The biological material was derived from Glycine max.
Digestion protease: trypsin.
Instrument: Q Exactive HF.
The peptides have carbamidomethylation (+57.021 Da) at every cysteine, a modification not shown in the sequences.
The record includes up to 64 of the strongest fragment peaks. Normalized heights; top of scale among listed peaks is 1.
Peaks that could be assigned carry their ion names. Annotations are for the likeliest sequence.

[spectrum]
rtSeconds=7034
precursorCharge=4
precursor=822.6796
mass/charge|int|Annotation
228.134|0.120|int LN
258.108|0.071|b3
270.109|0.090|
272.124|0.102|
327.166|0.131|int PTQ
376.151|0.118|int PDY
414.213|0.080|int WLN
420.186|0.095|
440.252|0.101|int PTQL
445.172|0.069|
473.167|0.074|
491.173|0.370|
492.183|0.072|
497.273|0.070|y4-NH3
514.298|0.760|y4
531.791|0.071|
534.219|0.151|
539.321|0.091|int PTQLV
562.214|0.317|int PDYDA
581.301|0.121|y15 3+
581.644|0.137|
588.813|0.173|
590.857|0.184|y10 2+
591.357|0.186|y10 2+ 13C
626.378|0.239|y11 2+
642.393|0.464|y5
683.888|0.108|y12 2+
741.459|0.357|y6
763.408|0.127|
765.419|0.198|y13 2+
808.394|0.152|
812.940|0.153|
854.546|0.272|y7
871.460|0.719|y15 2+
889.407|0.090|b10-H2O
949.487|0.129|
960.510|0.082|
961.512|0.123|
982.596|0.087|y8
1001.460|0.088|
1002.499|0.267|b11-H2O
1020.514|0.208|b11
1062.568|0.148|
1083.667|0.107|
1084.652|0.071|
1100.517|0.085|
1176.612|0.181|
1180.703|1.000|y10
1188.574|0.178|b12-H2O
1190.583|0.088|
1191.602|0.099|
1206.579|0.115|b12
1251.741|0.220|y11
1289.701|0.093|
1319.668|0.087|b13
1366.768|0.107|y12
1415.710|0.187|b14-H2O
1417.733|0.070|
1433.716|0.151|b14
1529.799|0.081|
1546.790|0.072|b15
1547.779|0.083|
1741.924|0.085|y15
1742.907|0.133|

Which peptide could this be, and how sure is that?
#1 EGAPTAVSHGLWLNIPDYDAPTQLVKPLER: 0.90
#2 EGVPTAASHGLWLNIPDYDAPTQLVKPLER: 0.05
The fragments do not clearly separate these candidates.

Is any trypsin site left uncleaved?
No, none.

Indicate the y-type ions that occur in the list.
y4, y5, y6, y7, y8, y10, y11, y12, y13 and y15.

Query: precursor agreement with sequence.
That is an error of -2.8 ppm, since the calculated m/z is 822.6819.

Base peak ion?
The ion y10 accounts for m/z 1180.703: the last 10 residues (PTQLVKPLER), charge 1+.